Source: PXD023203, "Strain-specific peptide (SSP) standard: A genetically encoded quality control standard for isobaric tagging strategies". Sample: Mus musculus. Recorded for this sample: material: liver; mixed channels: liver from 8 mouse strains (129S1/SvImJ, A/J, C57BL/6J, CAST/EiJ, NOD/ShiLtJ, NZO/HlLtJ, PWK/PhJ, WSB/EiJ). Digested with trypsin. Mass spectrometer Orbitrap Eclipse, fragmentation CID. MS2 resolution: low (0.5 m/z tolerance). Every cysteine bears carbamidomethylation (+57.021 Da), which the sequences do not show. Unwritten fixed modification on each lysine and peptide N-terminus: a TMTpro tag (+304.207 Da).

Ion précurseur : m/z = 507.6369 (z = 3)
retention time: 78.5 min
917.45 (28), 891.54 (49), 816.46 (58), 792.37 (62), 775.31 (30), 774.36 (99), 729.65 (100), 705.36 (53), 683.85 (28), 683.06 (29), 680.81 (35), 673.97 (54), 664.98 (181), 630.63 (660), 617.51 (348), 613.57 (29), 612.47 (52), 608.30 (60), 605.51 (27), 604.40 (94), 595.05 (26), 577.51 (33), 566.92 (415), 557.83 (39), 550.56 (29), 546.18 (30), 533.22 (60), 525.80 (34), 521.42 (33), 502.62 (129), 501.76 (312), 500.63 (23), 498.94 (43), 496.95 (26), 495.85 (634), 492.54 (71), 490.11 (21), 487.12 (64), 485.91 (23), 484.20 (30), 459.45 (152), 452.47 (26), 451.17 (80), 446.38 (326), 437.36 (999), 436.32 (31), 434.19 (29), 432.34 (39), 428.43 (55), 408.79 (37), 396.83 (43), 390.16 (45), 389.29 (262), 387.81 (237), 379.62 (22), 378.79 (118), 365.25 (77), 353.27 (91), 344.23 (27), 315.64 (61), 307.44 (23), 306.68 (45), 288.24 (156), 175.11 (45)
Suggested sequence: EVATSVQLTLR
Reliability: 0.99
Calculated monoisotopic mass: 1519.8894 Da; Precursor mass error: -0.4 ppm; Matched intensity: 70%; Bonds covered: 9 of 10; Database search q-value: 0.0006; Protein match: Uricase (Uox, P25688); Measured neutral mass: 1519.889 Da
Peak assignments: 175.11 is y1, 288.24 is y2, 353.27 is b4++, 365.25 is y6++, 387.81 is b5-H2O++, 389.29 is y3, 390.16 is y3 M+1, 408.79 is y7++, 434.19 is b1, 437.36 is b6-H2O++, 446.38 is b6++, 459.45 is y8++, 501.76 is precursor-H2O+++, 533.22 is b2, 566.92 is b8++, 604.40 is b3, 605.51 is b3 M+1, 617.51 is b9++, 630.63 is y5, 664.98 is b10-H2O++, 705.36 is b4, 729.65 is y6, 774.36 is b5-H2O, 775.31 is b5-H2O M+1, 792.37 is b5, 816.46 is y7, 891.54 is b6, 917.45 is y8